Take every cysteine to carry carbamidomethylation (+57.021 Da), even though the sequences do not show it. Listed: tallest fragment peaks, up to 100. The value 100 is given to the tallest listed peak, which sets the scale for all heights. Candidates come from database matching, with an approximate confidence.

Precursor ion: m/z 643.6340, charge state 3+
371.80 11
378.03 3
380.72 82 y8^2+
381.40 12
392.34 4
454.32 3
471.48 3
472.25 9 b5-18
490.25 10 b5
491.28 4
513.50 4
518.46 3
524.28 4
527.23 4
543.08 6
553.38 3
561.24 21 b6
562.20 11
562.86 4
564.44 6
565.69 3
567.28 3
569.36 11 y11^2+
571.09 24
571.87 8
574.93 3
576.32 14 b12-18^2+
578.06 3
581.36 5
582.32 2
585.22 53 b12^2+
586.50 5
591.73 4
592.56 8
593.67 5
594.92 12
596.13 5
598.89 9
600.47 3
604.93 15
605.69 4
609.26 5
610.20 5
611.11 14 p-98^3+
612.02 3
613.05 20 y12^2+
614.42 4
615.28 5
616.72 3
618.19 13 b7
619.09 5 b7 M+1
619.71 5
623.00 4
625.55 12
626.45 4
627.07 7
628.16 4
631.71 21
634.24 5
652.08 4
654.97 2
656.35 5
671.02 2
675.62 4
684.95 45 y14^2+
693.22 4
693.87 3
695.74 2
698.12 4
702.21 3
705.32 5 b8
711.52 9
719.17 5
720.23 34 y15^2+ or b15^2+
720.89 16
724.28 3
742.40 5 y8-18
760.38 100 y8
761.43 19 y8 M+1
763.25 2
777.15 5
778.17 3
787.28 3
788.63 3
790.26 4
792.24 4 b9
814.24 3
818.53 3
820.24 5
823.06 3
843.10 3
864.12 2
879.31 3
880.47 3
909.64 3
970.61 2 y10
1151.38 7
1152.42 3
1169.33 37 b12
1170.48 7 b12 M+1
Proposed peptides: {"DSSSIAGSSS[Phospho]PIPATVSTGK": "fairly high"}
Modifications: phosphorylation on S10; Formula: C76H130N21O35P; Monoisotopic mass: 1927.8776 Da; Precursor mass error: +1.3 ppm; Explained intensity: 55%; Backbone bonds with an ion: 7 of 19; Measured neutral mass: 1927.880 Da; Residues whose order the peaks leave open: D1-I5, P11-I12, P13-K20

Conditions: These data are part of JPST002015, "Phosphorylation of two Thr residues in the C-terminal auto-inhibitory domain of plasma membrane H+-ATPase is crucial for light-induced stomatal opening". Source species: Arabidopsis thaliana. Sample details: material: guard cell protoplasts; extract: phosphopeptides (HAMMOC enrichment). The peptides result from digestion with trypsin. The measurements were made on LTQ Orbitrap. Fragments were measured at unit resolution, so match them within 0.5 m/z.